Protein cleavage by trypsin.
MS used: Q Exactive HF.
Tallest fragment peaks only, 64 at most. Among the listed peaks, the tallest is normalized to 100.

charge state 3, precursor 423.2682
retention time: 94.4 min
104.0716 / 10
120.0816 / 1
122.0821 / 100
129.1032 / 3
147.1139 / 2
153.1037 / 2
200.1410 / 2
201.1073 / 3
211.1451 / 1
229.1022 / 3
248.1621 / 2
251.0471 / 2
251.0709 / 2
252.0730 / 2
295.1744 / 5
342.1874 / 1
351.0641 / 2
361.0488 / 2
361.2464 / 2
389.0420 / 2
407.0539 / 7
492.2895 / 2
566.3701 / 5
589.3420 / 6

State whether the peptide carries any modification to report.
The answer is no.

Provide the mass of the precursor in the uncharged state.
1266.783 Da, i.e. (m/z − 1.00728) × 3.

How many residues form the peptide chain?
11 residues.

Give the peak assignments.
- 147.1139: y(1) +K
- 248.1621: y(2) +T
- 361.2464: y(3) +L
- 492.2895: y(4) +M
- 589.3420: y(5) +P
- 295.1744: y(5)^2
- 566.3701: b(5)
- 129.1032: y(1)-H2O
- 200.1410: a(2)

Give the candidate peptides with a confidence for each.
NLKPLLPMLTK (secure)

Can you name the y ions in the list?
y1, y2, y3, y4 and y5.

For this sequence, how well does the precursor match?
The computed m/z is 423.2651; the error is therefore +7.4 ppm.

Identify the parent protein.
Hemelipoglycoprotein, putative (IscW_ISCW021709, B7Q406, Ixodes scapularis), residues 1276 to 1286.